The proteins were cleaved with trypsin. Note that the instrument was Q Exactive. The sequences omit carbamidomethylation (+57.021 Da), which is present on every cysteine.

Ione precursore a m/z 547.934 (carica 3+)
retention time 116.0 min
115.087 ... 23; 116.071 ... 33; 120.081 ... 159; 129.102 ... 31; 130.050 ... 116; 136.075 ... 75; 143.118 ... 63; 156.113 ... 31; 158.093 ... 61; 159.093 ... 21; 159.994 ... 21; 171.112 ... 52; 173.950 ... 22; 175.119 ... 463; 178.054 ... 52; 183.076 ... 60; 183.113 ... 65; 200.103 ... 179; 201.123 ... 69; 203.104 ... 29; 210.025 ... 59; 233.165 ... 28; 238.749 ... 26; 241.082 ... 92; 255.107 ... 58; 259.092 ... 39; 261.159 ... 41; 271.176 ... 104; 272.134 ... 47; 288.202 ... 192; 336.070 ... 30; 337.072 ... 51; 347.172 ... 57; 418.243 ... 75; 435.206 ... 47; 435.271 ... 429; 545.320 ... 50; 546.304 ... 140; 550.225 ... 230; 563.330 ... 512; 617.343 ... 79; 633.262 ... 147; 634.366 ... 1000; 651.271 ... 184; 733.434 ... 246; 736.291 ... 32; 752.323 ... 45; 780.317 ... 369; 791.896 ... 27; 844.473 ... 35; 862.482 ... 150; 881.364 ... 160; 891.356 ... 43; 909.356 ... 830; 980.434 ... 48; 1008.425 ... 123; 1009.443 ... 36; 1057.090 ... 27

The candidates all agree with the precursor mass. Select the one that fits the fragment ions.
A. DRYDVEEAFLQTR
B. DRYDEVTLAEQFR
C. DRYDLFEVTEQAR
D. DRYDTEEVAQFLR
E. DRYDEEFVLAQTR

Answer: D, DRYDTEEVAQFLR. Counting the matched b and y ions gives 4 for A, 4 for B, 4 for C, 13 for D and 4 for E.

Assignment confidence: 99%
Matched peaks: y1 175.119; y2 288.202; y3 435.271; y4 563.330; y5 634.366; y6 733.434; y7 862.482; b2 272.134; b4 550.225; b5 651.271; b6 780.317; b7 909.356; b8 1008.425; y1-NH3 158.093; y2-NH3 271.176; y3-NH3 418.243; y4-H2O 545.320; y4-NH3 546.304; y5-NH3 617.343; y7-H2O 844.473; b2-NH3 255.107; b5-H2O 633.262; a6 752.323; a7 881.364; a8 980.434; int. VA-CO 143.118; int. VA 171.112; int. AQ 200.103; int. FL-CO 233.165; int. EE-H2O 241.082; int. EE 259.092; int. FL 261.159; int. AQF 347.172; Imm-F 120.081; Imm-Y 136.075